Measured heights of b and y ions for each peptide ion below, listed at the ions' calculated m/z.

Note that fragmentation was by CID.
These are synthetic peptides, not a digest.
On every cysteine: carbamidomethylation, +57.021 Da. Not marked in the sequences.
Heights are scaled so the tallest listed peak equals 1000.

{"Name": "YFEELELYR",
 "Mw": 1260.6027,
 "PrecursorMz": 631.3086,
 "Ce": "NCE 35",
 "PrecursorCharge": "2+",
 "mz_values": [311.139, 338.182, 347.200, 411.721, 440.182, 451.266, 476.243, 549.777, 569.224, 580.309, 682.308, 693.393, 811.351, 822.436, 924.435, 951.478, 1087.498, 1098.547],
 "intensity_values": [303, 198, 5, 1, 120, 222, 11, 43, 142, 410, 145, 294, 102, 359, 119, 1000, 58, 55],
 "ann": ["b2", "y2", "y5++", "y6++", "b3", "y3", "y7++", "y8++", "b4", "y4", "b5", "y5", "b6", "y6", "b7", "y7", "b8", "y8"]}

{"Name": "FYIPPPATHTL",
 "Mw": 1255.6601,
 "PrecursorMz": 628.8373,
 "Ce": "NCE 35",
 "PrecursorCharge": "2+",
 "mz_values": [233.150, 271.650, 311.139, 320.177, 368.703, 370.208, 417.229, 424.223, 473.771, 521.276, 542.293, 563.290, 618.329, 639.346, 715.381, 736.399, 786.419, 833.452, 887.466, 946.536, 1024.525, 1109.599, 1125.573],
 "intensity_values": [3, 1, 472, 2, 20, 3, 242, 250, 175, 16, 4, 36, 3, 8, 2, 46, 2, 1000, 2, 49, 1, 1, 1],
 "ann": ["y2", "y5++", "b2", "y6++", "y7++", "y3", "y8++", "b3", "y9++", "b4", "y5", "b10++", "b5", "y6", "b6", "y7", "b7", "y8", "b8", "y9", "b9", "y10", "b10"]}

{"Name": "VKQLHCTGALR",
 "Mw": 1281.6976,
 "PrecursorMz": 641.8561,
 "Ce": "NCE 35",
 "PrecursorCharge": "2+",
 "mz_values": [228.171, 259.158, 288.203, 303.690, 339.174, 356.229, 359.240, 407.703, 416.262, 434.229, 462.740, 464.245, 469.313, 498.258, 517.309, 528.274, 554.800, 592.322, 606.372, 677.340, 766.403, 814.399, 867.451, 924.472, 927.483, 995.509, 1055.542, 1108.593, 1183.636],
 "intensity_values": [79, 16, 37, 6, 29, 162, 33, 124, 133, 24, 10, 62, 188, 54, 231, 305, 87, 259, 399, 575, 75, 1000, 65, 30, 597, 65, 296, 116, 2],
 "ann": ["b2", "y5++", "y2", "b5++", "y6++", "b3", "y3", "y7++", "y4", "b7++", "b8++", "y8++", "b4", "b9++", "y5", "y9++", "b10++", "y10++", "b5", "y6", "b6", "y7", "b7", "b8", "y8", "b9", "y9", "b10", "y10"]}

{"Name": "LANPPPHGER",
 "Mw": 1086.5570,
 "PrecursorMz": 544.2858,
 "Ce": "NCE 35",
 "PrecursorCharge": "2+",
 "mz_values": [175.119, 185.128, 298.151, 299.171, 304.162, 346.677, 361.183, 395.204, 396.224, 452.225, 457.230, 487.744, 493.277, 498.242, 590.330, 595.295, 692.347, 727.389, 784.410, 789.400, 903.443, 913.453, 974.480],
 "intensity_values": [73, 49, 15, 218, 18, 73, 49, 1000, 145, 906, 95, 137, 210, 32, 71, 95, 227, 36, 29, 897, 18, 74, 16],
 "ann": ["y1", "b2", "y5++", "b3", "y2", "y6++", "y3", "y7++", "b4", "y8++", "b9++", "y9++", "b5", "y4", "b6", "y5", "y6", "b7", "b8", "y7", "y8", "b9", "y9"]}

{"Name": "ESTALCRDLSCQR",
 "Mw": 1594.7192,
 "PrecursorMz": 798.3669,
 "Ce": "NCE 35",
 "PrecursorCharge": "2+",
 "mz_values": [303.178, 318.130, 389.167, 463.208, 502.251, 523.750, 547.745, 550.240, 567.266, 604.287, 639.806, 647.282, 662.281, 663.324, 690.330, 711.311, 733.846, 778.351, 818.383, 933.409, 934.452, 1046.494, 1094.483, 1133.526, 1207.567, 1278.604, 1293.556, 1379.652, 1421.615, 1466.684],
 "intensity_values": [28, 9, 26, 58, 24, 10, 28, 128, 9, 54, 78, 10, 19, 825, 51, 33, 1000, 213, 65, 777, 242, 93, 6, 84, 8, 2, 47, 6, 134, 7],
 "ann": ["y2", "b3", "b4", "y3", "b5", "b9++", "y8++", "y4", "b10++", "y9++", "y10++", "b11++", "b6", "y5", "y11++", "b12++", "y12++", "y6", "b7", "b8", "y7", "b9", "y8", "b10", "y9", "y10", "b11", "y11", "b12", "y12"]}